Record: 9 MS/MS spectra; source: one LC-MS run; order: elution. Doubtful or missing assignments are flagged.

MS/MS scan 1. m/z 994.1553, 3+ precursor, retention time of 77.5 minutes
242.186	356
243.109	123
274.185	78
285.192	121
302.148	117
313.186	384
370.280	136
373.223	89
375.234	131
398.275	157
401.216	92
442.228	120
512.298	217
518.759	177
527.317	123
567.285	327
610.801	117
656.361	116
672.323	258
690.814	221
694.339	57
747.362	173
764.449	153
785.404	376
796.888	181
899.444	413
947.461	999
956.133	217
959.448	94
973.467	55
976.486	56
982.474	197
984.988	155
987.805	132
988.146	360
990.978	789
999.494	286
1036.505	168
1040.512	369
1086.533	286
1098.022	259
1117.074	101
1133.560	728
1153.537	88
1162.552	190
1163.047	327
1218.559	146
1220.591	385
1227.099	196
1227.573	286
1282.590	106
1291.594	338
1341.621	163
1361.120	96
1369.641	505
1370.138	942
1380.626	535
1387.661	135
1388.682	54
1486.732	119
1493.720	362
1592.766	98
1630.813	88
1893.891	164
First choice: LKGVEEEDVSPGFVLC(+57.02)SPHNLC(+57.02)HTVR at M+1
P(correct): 99%
Other possibilities: n/a
Monoisotopic mass: 2978.4379 Da
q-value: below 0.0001
Identified fragments: 274.185 y2, 375.234 y3, 512.298 y4, 672.323 y5, 899.444 y7, 1036.505 y8, 518.759 y8++, 1133.560 y9, 567.285 y9++, 1220.591 y10, 610.801 y10++, 1380.626 y11, 690.814 y11++, 1493.720 y12, 747.362 y12++, 1592.766 y13, 796.888 y13++, 1893.891 y16, 947.461 y16++, 990.978 y17++, 1040.512 y18++, 1162.552 y20++, 1291.594 y22++, 1369.641 y24++, 242.186 b2, 398.275 b4, 527.317 b5, 656.361 b6, 785.404 b7, 999.494 b9, 1086.533 b10, 1387.661 b13, 694.339 b13++, 1486.732 b14, 1098.022 b20++, 1153.537 y20-H2O++, 1218.559 y21-NH3++, 1282.590 y22-H2O++, 1361.120 y24-NH3++, 982.474 b9-NH3, 370.280 a4, 987.805 parent-H2O+++, 988.146 parent-NH3+++, 285.192 int KGV, 302.148 int PGF, 401.216 int PGFV, 1163.047 y20++ iso1, 1370.138 y24++ iso1

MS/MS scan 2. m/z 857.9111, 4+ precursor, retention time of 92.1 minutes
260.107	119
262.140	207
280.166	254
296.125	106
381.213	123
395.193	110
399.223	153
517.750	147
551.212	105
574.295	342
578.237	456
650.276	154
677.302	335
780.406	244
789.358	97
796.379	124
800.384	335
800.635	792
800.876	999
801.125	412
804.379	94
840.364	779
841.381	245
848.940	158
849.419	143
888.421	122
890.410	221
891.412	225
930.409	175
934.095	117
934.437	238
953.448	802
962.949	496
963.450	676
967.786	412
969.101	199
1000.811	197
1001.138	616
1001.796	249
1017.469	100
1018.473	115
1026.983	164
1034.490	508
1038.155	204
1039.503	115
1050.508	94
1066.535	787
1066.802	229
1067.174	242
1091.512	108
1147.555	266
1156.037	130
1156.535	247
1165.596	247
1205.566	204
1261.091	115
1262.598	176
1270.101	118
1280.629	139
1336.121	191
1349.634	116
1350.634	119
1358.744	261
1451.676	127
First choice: IDPTVTMMQVEEKPDVTYSDIGGC(+57.02)KEQIDK at M+2
P(correct): 99%
Other possibilities: n/a
Monoisotopic mass: 3425.6041 Da
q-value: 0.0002
Identified fragments: 262.140 y2, 1034.490 y9, 517.750 y9++, 1147.555 y10, 574.295 y10++, 1262.598 y11, 1349.634 y12, 962.949 y17++, 1026.983 y18++, 1091.512 y19++, 1156.037 y20++, 1205.566 y21++, 890.410 y23+++, 934.095 y24+++, 967.786 y25+++, 1000.811 y26+++, 1017.469 b9, 800.384 b14++, 1039.503 b18++, 1018.473 y18-NH3++, 1261.091 y22-NH3++, 399.223 int PTVT, 934.437 y24+++ iso1, 963.450 y17++ iso1, 1001.138 y26+++ iso1, 1156.535 y20++ iso1, 1350.634 y12 iso1

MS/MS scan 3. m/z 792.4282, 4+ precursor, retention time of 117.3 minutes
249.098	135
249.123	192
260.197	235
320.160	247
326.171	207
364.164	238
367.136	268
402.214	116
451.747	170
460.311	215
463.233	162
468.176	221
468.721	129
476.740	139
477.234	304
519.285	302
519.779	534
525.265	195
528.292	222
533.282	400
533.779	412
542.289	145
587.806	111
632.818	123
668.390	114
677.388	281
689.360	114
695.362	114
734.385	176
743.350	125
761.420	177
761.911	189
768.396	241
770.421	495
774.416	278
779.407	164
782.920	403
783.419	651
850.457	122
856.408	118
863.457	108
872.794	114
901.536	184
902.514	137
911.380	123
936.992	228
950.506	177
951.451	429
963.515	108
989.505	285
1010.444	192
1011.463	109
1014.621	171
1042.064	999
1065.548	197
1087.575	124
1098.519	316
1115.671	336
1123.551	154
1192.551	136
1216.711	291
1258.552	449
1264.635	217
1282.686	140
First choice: QHIHDKNPIPLFGIC(+57.02)LGHQLLSLAVGC(+57.02)K at M+1
P(correct): 90%
Other possibilities: n/a
Monoisotopic mass: 3164.6740 Da
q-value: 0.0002
Identified fragments: 364.164 y3, 463.233 y4, 734.385 y7, 1282.686 y12, 863.457 y16++, 936.992 y17++, 1042.064 y19++, 542.289 b9++, 249.098 b2-NH3, 856.408 b7-NH3, 476.740 b8-H2O++, 477.234 b8-NH3++, 1065.548 b9-H2O, 533.282 b9-H2O++, 533.779 b9-NH3++

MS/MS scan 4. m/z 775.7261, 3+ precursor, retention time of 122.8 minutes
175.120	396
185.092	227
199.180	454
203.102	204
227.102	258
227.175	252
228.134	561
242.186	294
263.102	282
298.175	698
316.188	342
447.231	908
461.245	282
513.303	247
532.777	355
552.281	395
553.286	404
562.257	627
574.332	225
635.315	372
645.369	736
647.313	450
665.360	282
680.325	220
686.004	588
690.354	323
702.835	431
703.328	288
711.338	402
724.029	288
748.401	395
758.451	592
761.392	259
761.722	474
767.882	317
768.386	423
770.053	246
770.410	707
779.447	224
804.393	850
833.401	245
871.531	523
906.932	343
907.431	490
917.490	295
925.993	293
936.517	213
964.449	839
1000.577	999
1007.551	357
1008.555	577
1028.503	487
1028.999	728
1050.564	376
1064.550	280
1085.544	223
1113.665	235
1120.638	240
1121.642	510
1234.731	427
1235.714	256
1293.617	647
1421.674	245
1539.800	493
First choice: (+43.01)-IIKDFMIQGGDFINKDGTGGR
P(correct): 45%
Other possibilities: IIK(+43.01)DFMIQGGDFINKDGTGGR 40%
The peaks do not settle the modification site.
Identified fragments (top candidate): 175.120 y1, 447.231 y5, 562.257 y6, 690.354 y7, 804.393 y8, 917.490 y9, 1064.550 y10, 532.777 y10++, 1293.617 y13, 647.313 y13++, 1421.674 y14, 711.338 y14++, 767.882 y15++, 833.401 y16++, 906.932 y17++, 964.449 y18++, 1028.503 y19++, 686.004 y19+++, 513.303 b4, 761.392 b13++, 702.835 y14-NH3++, 242.186 a2, 770.053 parent-NH3+++, 768.386 y15++ iso1, 907.431 y17++ iso1, 1028.999 y19++ iso1

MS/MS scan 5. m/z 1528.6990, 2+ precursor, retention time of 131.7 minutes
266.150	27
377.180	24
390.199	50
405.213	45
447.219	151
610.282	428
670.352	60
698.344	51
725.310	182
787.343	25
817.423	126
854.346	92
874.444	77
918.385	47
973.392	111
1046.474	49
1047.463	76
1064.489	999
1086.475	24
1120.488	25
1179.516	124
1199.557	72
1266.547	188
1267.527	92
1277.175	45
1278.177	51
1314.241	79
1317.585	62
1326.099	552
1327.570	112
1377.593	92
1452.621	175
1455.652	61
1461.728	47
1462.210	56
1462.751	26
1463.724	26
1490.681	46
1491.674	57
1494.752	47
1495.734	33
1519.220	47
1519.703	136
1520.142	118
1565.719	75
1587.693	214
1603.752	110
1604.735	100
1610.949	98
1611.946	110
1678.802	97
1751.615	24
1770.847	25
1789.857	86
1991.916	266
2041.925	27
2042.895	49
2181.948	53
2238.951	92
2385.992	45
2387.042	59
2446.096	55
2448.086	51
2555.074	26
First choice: FKEPPAFGPMC(+57.02)DLLWSDPLEDYGNEK at M+1
P(correct): 99%
Other possibilities: n/a
Monoisotopic mass: 3054.3779 Da
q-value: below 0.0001
Identified fragments: 390.199 y3, 447.219 y4, 610.282 y5, 725.310 y6, 854.346 y7, 1064.489 y9, 1179.516 y10, 1266.547 y11, 1452.621 y12, 1565.719 y13, 1678.802 y14, 2181.948 y18, 2238.951 y19, 2385.992 y20, 1326.099 y23++, 405.213 b3, 670.352 b6, 817.423 b7, 874.444 b8, 1377.593 b12, 1490.681 b13, 1603.752 b14, 1789.857 b15, 1991.916 b17, 2446.096 b21, 1046.474 y9-H2O, 1047.463 y9-NH3, 1317.585 y23-NH3++, 1519.220 parent-H2O++, 1519.703 parent-NH3++, 266.150 int PPA, 1491.674 b13 iso1

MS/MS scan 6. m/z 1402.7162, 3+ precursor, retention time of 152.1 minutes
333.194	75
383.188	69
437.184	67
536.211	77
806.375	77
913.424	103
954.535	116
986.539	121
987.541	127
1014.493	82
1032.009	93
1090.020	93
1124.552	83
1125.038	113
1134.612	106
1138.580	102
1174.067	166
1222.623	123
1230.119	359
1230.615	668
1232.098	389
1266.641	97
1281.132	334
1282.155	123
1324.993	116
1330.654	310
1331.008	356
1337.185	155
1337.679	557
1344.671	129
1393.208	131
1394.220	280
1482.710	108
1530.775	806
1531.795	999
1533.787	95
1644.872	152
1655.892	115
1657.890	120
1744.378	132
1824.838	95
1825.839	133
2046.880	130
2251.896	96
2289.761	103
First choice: TIPLDGSFFC(+57.02)YTRHEPVGVVGQVIPWNFPLLMQ(+0.98)AWK at M+2
P(correct): 40%
Other possibilities: TIPLDGSFFC(+57.02)YTRHEPVGVVGQVIPWN(+0.98)FPLLMQAWK at M+2 10%; TIPLDGSFFC(+57.02)YTRHEPVGVVGQ(+0.98)VIPWNFPLLMQAWK at M+2 5%
Identified fragments (top candidate): 333.194 y2, 987.541 y8, 1134.612 y9, 1531.795 y12, 1644.872 y13, 1824.838 b15, 1138.580 b20++, 1337.185 b24++, 1337.679 b24++ iso1, 1825.839 b15 iso1

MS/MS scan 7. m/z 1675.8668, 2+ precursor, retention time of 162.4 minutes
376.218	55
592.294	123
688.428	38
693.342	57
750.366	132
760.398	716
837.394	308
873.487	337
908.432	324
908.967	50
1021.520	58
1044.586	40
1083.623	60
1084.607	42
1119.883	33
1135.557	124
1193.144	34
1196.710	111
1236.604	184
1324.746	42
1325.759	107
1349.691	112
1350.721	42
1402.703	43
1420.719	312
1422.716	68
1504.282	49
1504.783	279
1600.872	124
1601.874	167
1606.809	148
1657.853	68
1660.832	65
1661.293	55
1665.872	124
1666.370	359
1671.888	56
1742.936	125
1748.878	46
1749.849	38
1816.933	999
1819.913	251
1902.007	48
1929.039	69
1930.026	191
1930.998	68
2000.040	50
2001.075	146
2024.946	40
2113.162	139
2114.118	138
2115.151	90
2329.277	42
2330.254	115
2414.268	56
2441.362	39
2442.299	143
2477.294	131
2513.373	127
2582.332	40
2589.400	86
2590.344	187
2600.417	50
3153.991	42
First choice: LLDRFDLPLLQFEAAWALTNIASGTSEQTK at M+2
P(correct): 45%
Other possibilities: LLDRFDLPLLQ(+0.98)FEAAWALTNIASGTSEQTK at M+1 45%
The extra dalton could be deamidation or an isotope peak.
Identified fragments (top candidate): 376.218 y3, 592.294 y5, 693.342 y6, 750.366 y7, 837.394 y8, 908.432 y9, 1021.520 y10, 1135.557 y11, 1236.604 y12, 1349.691 y13, 1420.719 y14, 1606.809 y15, 1748.878 y17, 2589.400 y24, 1504.282 y27++, 760.398 b6, 873.487 b7, 1083.623 b9, 1196.710 b10, 1324.746 b11, 1600.872 b13, 1671.888 b14, 1742.936 b15, 1929.039 b16, 2000.040 b17, 2113.162 b18, 2441.362 b21, 1402.703 y14-H2O, 1660.832 y16-NH3, 2582.332 b23-NH3, 1665.872 parent-H2O++, 1666.370 parent-NH3++, 1325.759 b11 iso1, 1504.783 y27++ iso1, 1601.874 b13 iso1

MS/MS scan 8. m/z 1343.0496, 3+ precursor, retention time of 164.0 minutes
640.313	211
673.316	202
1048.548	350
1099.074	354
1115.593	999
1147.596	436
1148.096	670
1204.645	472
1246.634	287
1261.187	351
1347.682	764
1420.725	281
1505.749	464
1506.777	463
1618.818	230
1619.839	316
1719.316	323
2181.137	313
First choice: GFKDQ(+0.98)IYDVFTRLPTSVQVVLLSATMPTDVLEVTNK at M+1
P(correct): 35%
Other possibilities: GFKDQIYDVFTRLPTSVQVVLLSATMPTDVLEVTNK at M+2 15%; GFKDQIYDVFTRLPTSVQ(+0.98)VVLLSATMPTDVLEVTNK at M+1 10%
The extra dalton could be deamidation or an isotope peak.
Identified fragments (top candidate): 1115.593 y10, 1246.634 y11, 1347.682 y12, 1505.749 y14, 1148.096 b20++, 1204.645 b21++, 1261.187 b22++, 673.316 b6-NH3

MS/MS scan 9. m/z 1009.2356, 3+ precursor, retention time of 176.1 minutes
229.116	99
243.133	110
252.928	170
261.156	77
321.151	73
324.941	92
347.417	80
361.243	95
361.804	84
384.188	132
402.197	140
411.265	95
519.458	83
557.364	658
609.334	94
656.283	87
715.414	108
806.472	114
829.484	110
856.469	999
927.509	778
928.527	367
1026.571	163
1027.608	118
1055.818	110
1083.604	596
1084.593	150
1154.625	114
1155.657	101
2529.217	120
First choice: GGVSTPVTLTAFVVVSLLEAGVAPSDPVITK at M+1
P(correct): 90%
Other possibilities: n/a
Monoisotopic mass: 3023.6795 Da
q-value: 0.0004
Identified fragments: 361.243 y3, 557.364 y5, 856.469 y8, 927.509 y9, 1026.571 y10, 1083.604 y11, 1154.625 y12, 402.197 b5, 384.188 b5-H2O, 243.133 int LE

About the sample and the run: The origin of the sample is Nematostella vectensis. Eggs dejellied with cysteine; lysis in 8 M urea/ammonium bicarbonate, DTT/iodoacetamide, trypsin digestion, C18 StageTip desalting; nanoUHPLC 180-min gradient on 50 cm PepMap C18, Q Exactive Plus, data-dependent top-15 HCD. The proteins underwent trypsin digestion. Precursors were fragmented using HCD.